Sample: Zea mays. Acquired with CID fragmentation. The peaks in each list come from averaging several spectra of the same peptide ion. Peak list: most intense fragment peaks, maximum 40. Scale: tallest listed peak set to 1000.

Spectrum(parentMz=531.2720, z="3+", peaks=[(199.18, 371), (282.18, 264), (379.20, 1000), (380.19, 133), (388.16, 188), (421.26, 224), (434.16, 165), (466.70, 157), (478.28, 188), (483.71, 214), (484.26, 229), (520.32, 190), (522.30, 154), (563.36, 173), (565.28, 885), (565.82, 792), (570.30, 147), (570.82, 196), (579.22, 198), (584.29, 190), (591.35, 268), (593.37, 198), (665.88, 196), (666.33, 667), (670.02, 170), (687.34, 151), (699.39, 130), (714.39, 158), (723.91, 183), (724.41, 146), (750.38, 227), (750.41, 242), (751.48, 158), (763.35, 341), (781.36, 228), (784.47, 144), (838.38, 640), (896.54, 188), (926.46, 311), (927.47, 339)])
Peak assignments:
* 199.18 = a2
* 379.20 = y3
* 421.26 = b4
* 520.32 = b5
* 563.36 = a6
* 565.28 = y4
* 591.35 = b6
* 666.33 = y5
* 763.35 = y6-H2O
* 781.36 = y6
* 838.38 = y7
* 926.46 = b9
* 927.47 = b9 isotope
Top candidate: LLHGVAYGDTWFGR (99%)
Modified residues: none
Molecular formula: C75H106N20O19